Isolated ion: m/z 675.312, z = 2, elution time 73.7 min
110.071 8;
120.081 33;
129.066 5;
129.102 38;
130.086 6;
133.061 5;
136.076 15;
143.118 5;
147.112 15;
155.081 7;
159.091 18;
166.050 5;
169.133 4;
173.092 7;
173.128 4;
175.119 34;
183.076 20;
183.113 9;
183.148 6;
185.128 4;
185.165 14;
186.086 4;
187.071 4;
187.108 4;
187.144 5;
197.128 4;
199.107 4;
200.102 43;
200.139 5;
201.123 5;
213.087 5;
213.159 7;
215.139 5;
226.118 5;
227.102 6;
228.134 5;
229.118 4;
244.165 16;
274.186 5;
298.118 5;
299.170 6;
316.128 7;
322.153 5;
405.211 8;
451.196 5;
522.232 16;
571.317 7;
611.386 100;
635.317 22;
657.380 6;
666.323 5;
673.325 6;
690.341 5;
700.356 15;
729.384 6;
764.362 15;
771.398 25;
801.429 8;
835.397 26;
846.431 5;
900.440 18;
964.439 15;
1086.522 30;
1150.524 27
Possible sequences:
1) AQWEAELAEM[Oxidation]R [99%]
Modified residues: oxidation on M10
Calculated mass: 1348.6082 Da
Explained intensity: 41%
Peak annotations:
- 159.09: imm W
- 175.12: y1
- 183.08: b2-NH3
- 200.10: b2
- 322.15: y2
- 451.20: y3
- 522.23: y4
- 571.32: y5-CH4SO
- 635.32: y5
- 764.36: y6
- 771.40: y7-CH4SO
- 835.40: y7
- 900.44: y8-CH4SO
- 964.44: y8
- 1086.52: y9-CH4SO
- 1150.52: y9

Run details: Proteins were subjected to digestion with trypsin. The spectra were recorded on Q Exactive HF.